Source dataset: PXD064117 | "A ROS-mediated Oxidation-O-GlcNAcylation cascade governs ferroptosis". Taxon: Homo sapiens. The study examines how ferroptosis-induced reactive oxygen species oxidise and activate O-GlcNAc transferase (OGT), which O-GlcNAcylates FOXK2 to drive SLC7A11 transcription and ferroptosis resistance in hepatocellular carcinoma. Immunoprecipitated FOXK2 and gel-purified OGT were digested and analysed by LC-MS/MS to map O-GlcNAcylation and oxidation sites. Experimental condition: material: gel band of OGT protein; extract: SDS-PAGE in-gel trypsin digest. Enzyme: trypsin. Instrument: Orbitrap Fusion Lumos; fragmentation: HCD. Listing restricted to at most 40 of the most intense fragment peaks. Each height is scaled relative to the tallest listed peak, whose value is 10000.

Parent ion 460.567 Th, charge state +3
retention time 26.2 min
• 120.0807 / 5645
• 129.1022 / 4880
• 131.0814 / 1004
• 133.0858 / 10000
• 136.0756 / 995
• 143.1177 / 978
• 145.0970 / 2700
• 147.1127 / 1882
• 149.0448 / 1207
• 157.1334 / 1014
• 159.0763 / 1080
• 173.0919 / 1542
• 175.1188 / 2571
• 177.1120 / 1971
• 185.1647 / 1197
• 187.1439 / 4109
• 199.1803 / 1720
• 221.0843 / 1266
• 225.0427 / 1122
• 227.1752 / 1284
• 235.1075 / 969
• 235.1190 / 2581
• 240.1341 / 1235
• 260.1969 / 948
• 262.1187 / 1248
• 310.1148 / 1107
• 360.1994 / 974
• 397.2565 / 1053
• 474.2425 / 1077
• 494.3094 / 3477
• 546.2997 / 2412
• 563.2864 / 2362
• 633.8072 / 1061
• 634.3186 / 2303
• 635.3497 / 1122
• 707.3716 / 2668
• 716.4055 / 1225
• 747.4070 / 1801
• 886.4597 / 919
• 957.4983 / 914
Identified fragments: 120.0807 imm F; 129.1022 y1-18; 143.1177 a2; 147.1127 y1; 260.1969 y2; 310.1148 GDH internal; 397.2565 y3; 494.3094 y4; 633.8072 y11^2+; 886.4597 y7; 957.4983 y8
Top candidate: IGDHANMFPHLK, almost certain
Chemical formula: C62H94N18O16S
Calculated mass: 1378.6816 Da
Matched intensity: 29%
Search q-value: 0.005
Protein's organism: Homo sapiens